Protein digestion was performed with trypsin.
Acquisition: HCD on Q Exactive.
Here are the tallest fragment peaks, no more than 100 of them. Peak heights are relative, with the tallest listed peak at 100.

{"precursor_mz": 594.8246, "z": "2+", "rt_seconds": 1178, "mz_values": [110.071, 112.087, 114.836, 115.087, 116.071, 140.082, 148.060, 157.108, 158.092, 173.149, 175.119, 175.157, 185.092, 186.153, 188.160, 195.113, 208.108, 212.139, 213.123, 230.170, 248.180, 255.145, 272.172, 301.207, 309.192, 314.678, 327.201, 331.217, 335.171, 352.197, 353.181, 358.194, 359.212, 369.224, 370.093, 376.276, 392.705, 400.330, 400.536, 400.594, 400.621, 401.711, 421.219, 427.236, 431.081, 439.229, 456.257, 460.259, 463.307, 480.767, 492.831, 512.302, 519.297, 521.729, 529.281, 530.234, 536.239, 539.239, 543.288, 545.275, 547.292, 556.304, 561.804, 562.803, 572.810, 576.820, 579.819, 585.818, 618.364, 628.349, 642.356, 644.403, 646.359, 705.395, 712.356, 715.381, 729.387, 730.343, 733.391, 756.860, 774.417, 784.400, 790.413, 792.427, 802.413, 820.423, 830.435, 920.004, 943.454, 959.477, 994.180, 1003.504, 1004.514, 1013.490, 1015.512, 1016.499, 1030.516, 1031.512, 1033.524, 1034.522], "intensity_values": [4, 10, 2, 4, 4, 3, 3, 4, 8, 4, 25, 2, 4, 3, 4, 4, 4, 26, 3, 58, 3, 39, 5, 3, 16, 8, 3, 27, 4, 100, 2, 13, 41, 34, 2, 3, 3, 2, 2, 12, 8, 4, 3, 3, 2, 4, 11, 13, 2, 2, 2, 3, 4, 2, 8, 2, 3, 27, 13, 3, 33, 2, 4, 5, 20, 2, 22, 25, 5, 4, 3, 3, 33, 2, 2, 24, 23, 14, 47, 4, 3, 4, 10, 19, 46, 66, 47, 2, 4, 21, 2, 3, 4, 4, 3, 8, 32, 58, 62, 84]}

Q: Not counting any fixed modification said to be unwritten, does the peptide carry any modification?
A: Yes, as follows: a TMT 6/10/11-plex tag on the N-terminus.

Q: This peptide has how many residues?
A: Number of residues: 9.

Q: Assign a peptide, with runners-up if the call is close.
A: [TMT6plex]-ETSVSSPPR
Estimated probability: 0.99
Next best: none found

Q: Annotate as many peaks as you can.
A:
- Imm-R-17, 112.09
- y1-18, 157.11
- y1-17, 158.09
- y1, 175.12
- internal SP, 185.09
- internal PP, 195.11
- intact tag, 230.17
- y2-17, 255.15
- y2, 272.17
- a1, 331.22
- y3-17, 352.20
- b1, 359.21
- y3, 369.22
- y4-17, 439.23
- y4, 456.26
- b2, 460.26
- a3, 519.30
- b3-18, 529.28
- y5, 543.29
- b3, 547.29
- p-18^2, 585.82
- a4, 618.36
- b4-18, 628.35
- y6, 642.36
- b4, 646.36
- a5, 705.40
- y7-17, 712.36
- b5-18, 715.38
- y7, 729.39
- b5, 733.39
- a6, 792.43
- b6-18, 802.41
- b6, 820.42
- y8, 830.44

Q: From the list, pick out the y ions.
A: y1, y2, y3, y4, y5, y6, y7 and y8.

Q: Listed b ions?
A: b1, b2, b3, b4, b5 and b6.

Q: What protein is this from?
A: Golgin B1 (Golgb1, G3V6A8), residues 1131 to 1139.